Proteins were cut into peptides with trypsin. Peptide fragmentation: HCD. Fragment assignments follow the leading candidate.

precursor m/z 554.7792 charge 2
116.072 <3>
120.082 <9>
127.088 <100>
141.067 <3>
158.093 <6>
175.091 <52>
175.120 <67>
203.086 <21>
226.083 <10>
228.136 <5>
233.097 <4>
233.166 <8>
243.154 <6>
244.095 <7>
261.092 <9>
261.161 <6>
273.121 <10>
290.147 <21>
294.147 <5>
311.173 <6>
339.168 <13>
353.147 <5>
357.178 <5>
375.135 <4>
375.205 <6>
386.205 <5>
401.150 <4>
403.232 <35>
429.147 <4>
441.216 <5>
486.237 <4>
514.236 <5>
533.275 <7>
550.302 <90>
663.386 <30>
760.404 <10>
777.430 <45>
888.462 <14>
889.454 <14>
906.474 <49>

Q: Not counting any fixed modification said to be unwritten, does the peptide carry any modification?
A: Yes. What should be reported: deamidation on N8.

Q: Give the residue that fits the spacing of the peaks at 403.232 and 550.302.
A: The step is 147.070; phenylalanine (F) has residue mass 147.068 and matches it.

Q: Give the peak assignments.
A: y1 +R at 175.120; y2 +N(deam) at 290.147; y3 +I at 403.232; y4 +F at 550.302; y5 +L at 663.386; y6 +N at 777.430; y7 +E at 906.474; b2 +AM at 203.086; y1-NH3 at 158.093; y2-NH3 at 273.121; y3-NH3 at 386.205; y4-NH3 at 533.275; y6-NH3 at 760.404; y7-H2O at 888.462; y7-NH3 at 889.454; b4-NH3 at 429.147; a2 at 175.091; int EN-H2O at 226.083; int NL at 228.136; int ME-CO at 233.097; int LF-CO at 233.166; int EN at 244.095; int ME at 261.092; int LF at 261.161; int ENL-H2O at 339.168; int ENL at 357.178; int MEN at 375.135; int NLF at 375.205; Imm-F at 120.082

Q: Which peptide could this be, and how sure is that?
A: AMENLFIN(deam)R
Confidence: almost certain
Next best: none in contention

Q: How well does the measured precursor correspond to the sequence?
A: theoretical_mz=554.7764; error=+5.0 ppm.

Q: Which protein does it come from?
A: Polyunsaturated fatty acid 5-lipoxygenase (ALOX5, P09917), residues 185 to 193.

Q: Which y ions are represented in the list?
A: y1, y2, y3, y4, y5, y6 and y7.